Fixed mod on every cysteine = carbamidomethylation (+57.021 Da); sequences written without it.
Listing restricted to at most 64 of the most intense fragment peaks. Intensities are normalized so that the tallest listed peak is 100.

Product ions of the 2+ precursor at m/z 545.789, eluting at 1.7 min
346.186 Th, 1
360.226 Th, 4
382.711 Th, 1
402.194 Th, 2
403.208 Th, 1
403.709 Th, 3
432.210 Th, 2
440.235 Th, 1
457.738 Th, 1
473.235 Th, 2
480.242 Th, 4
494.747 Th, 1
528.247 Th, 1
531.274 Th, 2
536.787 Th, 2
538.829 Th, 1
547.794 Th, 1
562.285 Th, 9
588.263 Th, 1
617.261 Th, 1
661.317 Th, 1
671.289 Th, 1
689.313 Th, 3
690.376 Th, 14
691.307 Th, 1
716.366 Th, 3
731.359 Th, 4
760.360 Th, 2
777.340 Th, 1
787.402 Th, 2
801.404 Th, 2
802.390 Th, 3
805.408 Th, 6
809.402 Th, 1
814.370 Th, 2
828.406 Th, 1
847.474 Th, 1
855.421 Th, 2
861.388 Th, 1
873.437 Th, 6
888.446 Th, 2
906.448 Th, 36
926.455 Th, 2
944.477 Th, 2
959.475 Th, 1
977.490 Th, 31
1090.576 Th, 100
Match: LATDKSDAAAK (0.99)
Monoisotopic mass: 1089.5666 Da | Explained intensity: 85% | Order taken from the database: S6-D7
Identified fragments:
- y4, 360.23
- y8++, 403.21
- internal TDKS, 432.21
- y10-H2O++, 480.24
- parent-H2O++, 536.79
- y6, 562.29
- y7, 690.38
- b7, 731.36
- y8-H2O, 787.40
- b8, 802.39
- y8, 805.41
- b9-H2O, 855.42
- b9, 873.44
- y9-H2O, 888.45
- y9, 906.45
- b10-H2O, 926.46
- b10, 944.48
- y10-H2O, 959.48
- y10, 977.49
- parent, 1090.58

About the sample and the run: The sample material stems from Flavobacterium johnsoniae. The peptides come from proteins digested with trypsin. Measurements were performed with timsTOF Pro as the instrument.